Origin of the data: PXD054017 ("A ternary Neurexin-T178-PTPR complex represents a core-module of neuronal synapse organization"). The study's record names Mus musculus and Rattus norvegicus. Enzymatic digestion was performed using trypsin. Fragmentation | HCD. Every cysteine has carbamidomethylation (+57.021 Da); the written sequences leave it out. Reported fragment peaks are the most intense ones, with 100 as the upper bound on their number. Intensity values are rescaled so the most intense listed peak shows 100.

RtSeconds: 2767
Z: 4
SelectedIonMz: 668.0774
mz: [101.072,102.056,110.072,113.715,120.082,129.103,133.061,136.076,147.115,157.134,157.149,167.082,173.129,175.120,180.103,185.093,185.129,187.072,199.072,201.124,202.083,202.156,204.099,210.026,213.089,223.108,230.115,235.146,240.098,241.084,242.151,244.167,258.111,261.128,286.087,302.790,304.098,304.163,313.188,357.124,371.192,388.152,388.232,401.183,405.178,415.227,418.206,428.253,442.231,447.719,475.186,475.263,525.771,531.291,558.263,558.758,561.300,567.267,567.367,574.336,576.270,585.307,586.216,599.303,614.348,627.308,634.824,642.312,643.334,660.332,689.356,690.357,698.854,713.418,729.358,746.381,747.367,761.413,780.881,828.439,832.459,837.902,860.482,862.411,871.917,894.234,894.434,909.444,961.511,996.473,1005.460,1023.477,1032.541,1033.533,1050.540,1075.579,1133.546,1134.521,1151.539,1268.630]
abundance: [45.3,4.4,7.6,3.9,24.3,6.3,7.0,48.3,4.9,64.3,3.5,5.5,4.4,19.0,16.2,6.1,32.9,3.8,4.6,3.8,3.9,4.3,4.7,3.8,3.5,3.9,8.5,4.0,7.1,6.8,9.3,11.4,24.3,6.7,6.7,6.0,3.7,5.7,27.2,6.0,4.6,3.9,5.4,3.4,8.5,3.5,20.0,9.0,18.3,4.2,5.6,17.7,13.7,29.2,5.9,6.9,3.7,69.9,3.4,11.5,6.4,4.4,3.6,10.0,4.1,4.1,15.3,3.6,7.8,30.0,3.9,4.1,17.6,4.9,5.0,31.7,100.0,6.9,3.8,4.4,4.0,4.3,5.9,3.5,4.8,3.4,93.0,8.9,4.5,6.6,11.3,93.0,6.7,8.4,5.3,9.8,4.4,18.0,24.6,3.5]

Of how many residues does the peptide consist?
25 amino acid residues.

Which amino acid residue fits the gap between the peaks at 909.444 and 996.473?
With a residue mass of 87.032, serine (S) matches the gap of 87.029.

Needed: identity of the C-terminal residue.
That is arginine (R).

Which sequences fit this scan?
SGLHRPVSTDFAQYNSYGDVSGGVR, probability 99%

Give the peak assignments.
[(101.07, "imm. Q"), (110.07, "imm. H"), (120.08, "imm. F"), (136.08, "imm. Y"), (175.12, "y1"), (202.08, "int SGG"), (388.23, "y4"), (475.26, "y5"), (525.77, "b10++"), (574.34, "y6"), (599.30, "b11++"), (634.82, "b12++"), (689.36, "y7"), (698.85, "b13++"), (729.36, "y8-NH3"), (746.38, "y8"), (871.92, "b16-H2O++"), (909.44, "y9"), (996.47, "y10"), (1050.54, "b10"), (1268.63, "b12")]
Likely interfering peptide: ALQEFSELNER [z=2] - b2 185.13, y2 304.16, b3 313.19, y3 418.21, b4 442.23, y4 531.29, y5 660.33, y6 747.37, y7 894.43, y8 1023.48, y9 1151.54